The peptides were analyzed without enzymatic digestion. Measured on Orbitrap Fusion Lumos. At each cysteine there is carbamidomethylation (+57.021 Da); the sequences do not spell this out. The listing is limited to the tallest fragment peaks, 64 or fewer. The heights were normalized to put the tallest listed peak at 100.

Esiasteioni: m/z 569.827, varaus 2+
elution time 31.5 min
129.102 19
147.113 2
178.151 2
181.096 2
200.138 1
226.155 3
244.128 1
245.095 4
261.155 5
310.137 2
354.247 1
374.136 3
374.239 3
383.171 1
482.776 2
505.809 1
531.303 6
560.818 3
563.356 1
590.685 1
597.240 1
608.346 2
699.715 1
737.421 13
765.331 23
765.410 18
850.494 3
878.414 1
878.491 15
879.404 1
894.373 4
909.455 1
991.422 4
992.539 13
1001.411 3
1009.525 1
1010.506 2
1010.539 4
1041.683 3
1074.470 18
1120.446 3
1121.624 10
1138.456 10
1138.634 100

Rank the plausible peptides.
RIFNPHLNK - confident, 99%

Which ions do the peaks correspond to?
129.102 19 y1-H2O
147.113 2 y1
178.151 2 n/a
181.096 2 n/a
200.138 1 n/a
226.155 3 n/a
244.128 1 y2-NH3
245.095 4 n/a
261.155 5 y2
310.137 2 n/a
354.247 1 n/a
374.136 3 n/a
374.239 3 y3
383.171 1 n/a
482.776 2 n/a
505.809 1 n/a
531.303 6 b4
560.818 3 p-H2O^2
563.356 1 n/a
590.685 1 n/a
597.240 1 n/a
608.346 2 y5
699.715 1 n/a
737.421 13 a6
765.331 23 n/a
765.410 18 b6
850.494 3 n/a
878.414 1 n/a
878.491 15 b7
879.404 1 n/a
894.373 4 n/a
909.455 1 n/a
991.422 4 n/a
992.539 13 b8
1001.411 3 n/a
1009.525 1 n/a
1010.506 2 n/a
1010.539 4 n/a
1041.683 3 n/a
1074.470 18 n/a
1120.446 3 n/a
1121.624 10 n/a
1138.456 10 n/a
1138.634 100 n/a

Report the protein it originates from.
Transcription cofactor vestigial-like protein 4 (VGLL4, Q14135), residues 79 to 87.